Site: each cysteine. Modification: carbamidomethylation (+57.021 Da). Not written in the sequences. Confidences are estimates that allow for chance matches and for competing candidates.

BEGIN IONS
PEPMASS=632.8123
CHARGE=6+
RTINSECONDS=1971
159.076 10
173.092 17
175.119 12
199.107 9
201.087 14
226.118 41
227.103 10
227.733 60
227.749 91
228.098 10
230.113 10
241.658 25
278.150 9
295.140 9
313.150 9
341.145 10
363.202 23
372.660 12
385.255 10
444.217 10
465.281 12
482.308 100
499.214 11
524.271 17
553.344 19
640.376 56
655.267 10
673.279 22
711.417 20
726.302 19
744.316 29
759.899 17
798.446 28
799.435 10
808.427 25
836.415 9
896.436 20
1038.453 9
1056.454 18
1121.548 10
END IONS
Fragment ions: internal TG (159.076); a2 (173.092); y1 (175.119); internal PT (199.107); b2 (201.087); internal QP (226.118); internal PE (227.103); internal TGA (230.113); y4++ (241.658); internal PSQ-H2O (295.140); internal PSQ (313.150); b4-H2O (341.145); internal PPPA (363.202); y3 (385.255); y4-NH3 (465.281); y4 (482.308); internal PPTVE (524.271); y5 (553.344); y6 (640.376); b8-H2O (655.267); b8 (673.279); y7 (711.417); b9-H2O (726.302); b9 (744.316); y16++ (759.899); y8 (798.446); y17++ (808.427); b12-H2O (1038.453); b12 (1056.454)
Candidates, best first:
  AETGAGEGAPSQPPTVEVASDPQPPPAPEASASASAPPLR, 0.90
Elemental formula: C162H255N45O60
Theoretical neutral mass: 3790.8286 Da
Intensity explained: 71%
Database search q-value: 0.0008
Measured neutral mass: 3790.830 Da

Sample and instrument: Protease for the digest: trypsin. These are HCD spectra.